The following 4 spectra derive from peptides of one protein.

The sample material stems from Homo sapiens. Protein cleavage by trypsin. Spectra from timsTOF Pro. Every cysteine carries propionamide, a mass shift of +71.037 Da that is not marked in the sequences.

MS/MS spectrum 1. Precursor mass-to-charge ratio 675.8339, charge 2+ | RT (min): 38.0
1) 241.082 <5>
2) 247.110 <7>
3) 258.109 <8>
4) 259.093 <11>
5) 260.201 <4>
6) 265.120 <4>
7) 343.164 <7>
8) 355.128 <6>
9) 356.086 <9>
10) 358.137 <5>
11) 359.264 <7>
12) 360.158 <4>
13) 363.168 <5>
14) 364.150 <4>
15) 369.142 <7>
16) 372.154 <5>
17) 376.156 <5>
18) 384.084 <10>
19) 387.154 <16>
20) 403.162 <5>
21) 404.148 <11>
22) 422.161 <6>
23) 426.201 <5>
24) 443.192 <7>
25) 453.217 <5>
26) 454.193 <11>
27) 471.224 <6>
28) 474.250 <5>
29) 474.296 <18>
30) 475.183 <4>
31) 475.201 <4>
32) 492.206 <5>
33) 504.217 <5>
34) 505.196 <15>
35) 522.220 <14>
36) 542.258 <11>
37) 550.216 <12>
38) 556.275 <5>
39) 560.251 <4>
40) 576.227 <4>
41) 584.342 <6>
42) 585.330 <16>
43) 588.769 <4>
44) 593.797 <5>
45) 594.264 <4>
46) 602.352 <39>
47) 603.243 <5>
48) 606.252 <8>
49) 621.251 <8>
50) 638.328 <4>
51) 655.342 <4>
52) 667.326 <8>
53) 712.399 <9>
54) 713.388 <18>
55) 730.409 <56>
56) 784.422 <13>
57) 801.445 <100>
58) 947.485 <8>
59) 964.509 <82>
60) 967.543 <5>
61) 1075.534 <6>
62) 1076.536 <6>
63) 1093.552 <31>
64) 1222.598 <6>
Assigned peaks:
ion	m/z
y(2)+	260.201
y(3)+	359.264
y(4)+	474.296
y(5)+	602.352
y(6)+	730.409
y(7)+	801.445
y(8)+	964.509
y(9)+	1093.552
y(10)+	1222.598
b(3)+	258.109
b(4)+	387.154
b(5)+	550.216
b(6)+	621.251
y(5)-H2O+	584.342
y(5)-NH3+	585.330
y(6)-H2O+	712.399
y(6)-NH3+	713.388
y(7)-NH3+	784.422
y(8)-NH3+	947.485
y(8)-NH3++	474.250
y(9)-H2O+	1075.534
y(9)-NH3+	1076.536
b(4)-H2O+	369.142
b(6)-H2O+	603.243
a(5)+	522.220
p-NH3++	667.326
EE-H2O internal	241.082
EE internal	259.093
QDV internal	343.164
YAQ internal	363.168
EYA internal	364.150
QQD internal	372.154
AQQD internal	443.192
QQDV internal	471.224
EYAQ internal	492.206
Leading candidate: GAEEYAQQDVLK (almost certain, 99%)

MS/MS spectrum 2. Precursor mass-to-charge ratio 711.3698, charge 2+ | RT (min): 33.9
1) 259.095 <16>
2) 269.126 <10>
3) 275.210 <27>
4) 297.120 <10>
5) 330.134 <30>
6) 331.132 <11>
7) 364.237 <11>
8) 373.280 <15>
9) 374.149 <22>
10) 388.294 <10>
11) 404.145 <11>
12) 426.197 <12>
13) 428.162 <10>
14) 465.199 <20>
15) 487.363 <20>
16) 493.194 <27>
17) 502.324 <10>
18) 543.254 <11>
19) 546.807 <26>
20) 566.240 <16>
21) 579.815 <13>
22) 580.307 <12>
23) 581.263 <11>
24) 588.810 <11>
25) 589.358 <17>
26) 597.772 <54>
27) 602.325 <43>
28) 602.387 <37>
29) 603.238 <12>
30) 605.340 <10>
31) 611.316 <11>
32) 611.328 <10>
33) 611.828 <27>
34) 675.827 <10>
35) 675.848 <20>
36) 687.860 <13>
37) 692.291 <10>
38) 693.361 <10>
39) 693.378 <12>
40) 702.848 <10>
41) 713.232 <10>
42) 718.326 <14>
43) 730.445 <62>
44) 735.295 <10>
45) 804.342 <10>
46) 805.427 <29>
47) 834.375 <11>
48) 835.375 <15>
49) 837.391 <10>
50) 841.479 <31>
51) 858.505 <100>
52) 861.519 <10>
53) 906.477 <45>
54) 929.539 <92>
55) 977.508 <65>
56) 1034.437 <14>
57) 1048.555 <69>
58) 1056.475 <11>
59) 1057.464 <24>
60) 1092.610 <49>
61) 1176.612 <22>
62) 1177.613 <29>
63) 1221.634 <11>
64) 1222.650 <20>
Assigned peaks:
ion	m/z
y(2)+	275.210
y(3)+	388.294
y(4)+	487.363
y(5)+	602.387
y(6)+	730.445
y(7)+	858.505
y(8)+	929.539
y(9)+	1092.610
y(9)++	546.807
y(10)+	1221.634
y(10)++	611.328
y(11)++	675.848
b(3)+	330.134
b(4)+	493.194
b(6)+	692.291
b(9)+	1034.437
y(7)-NH3+	841.479
y(10)-H2O++	602.325
a(4)+	465.199
p-NH3++	702.848
EE internal	259.095
Leading candidate: AEEYAQQDVLKK (almost certain, 99%)

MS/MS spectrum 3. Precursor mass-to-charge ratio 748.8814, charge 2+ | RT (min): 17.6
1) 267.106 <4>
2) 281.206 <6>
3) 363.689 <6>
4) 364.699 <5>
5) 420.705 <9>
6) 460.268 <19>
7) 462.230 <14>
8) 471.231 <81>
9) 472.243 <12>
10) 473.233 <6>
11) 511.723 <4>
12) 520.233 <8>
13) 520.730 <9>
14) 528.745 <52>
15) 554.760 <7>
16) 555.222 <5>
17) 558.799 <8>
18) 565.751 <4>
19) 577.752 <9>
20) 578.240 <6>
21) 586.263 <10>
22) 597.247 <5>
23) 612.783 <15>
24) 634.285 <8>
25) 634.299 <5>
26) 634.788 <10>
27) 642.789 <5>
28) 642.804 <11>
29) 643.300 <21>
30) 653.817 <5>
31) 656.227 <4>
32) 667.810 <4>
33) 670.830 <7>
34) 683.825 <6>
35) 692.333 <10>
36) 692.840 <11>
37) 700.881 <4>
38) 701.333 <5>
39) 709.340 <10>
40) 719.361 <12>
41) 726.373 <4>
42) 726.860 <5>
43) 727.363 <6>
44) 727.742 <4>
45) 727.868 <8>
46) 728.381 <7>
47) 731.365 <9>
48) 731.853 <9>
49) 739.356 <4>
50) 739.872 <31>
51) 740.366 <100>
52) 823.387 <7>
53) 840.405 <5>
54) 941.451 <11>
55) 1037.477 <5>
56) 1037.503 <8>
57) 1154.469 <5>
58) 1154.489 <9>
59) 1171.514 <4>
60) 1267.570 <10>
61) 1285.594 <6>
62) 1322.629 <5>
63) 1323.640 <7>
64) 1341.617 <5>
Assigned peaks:
ion	m/z
y(3)+	460.268
y(5)+	726.373
y(6)+	840.405
y(6)++	420.705
y(7)+	941.451
y(7)++	471.231
y(8)++	528.745
y(9)+	1171.514
y(9)++	586.263
y(10)++	642.804
y(11)++	692.333
b(9)+	1037.477
b(11)+	1322.629
y(5)-NH3+	709.340
y(6)-NH3+	823.387
y(7)-H2O++	462.230
y(8)-NH3++	520.233
y(9)-NH3+	1154.489
y(9)-NH3++	577.752
y(10)-NH3+	1267.570
y(10)-NH3++	634.285
y(11)-NH3++	683.825
p-H2O++	739.872
p-NH3++	740.366
y(8)-NH3++ isotope	520.730
y(10)-NH3++ isotope	634.788
y(11)++ isotope	692.840
b(11)+ isotope	1323.640
Leading candidate: LVLDDTNHERER (almost certain, 99%)

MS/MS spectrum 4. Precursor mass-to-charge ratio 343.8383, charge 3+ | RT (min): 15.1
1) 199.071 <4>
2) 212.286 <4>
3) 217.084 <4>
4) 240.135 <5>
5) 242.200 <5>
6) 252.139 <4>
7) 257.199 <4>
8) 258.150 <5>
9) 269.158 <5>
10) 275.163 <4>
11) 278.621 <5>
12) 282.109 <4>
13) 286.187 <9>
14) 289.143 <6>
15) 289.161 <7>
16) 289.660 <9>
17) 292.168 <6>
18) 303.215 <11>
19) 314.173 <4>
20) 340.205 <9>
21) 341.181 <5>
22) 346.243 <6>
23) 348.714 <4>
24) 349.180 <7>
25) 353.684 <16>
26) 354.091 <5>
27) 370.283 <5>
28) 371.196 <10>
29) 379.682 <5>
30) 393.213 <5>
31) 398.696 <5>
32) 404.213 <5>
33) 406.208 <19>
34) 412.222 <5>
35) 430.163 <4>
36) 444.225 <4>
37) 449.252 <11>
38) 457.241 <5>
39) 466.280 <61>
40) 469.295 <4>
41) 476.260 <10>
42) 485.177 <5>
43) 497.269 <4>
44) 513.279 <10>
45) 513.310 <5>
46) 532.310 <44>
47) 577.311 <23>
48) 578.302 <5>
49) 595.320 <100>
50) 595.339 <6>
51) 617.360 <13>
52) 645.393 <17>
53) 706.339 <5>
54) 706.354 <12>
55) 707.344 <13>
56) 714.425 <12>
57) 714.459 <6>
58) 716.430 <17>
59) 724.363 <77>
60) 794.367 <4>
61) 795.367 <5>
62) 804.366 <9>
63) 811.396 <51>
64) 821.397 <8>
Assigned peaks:
ion	m/z
y(2)+	303.215
y(3)+	466.280
y(4)+	595.320
y(5)+	724.363
y(6)+	811.396
y(2)-NH3+	286.187
y(3)-NH3+	449.252
y(4)-H2O+	577.311
y(4)-H2O++	289.161
y(5)-H2O+	706.354
y(5)-NH3+	707.344
y(5)-H2O++	353.684
y(6)-NH3+	794.367
SE-H2O internal	199.071
SE internal	217.084
YK internal	292.168
Leading candidate: AFSEEYKR (almost certain, 99%)

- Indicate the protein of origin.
  2',3'-cyclic-nucleotide 3'-phosphodiesterase (CNP, P09543).

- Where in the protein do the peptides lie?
  AFSEEYKR (95-102), LVLDDTNHERER (119-130), GAEEYAQQDVLK (264-275), AEEYAQQDVLKK (265-276).

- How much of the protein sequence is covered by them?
  8% (33 of 421 residues).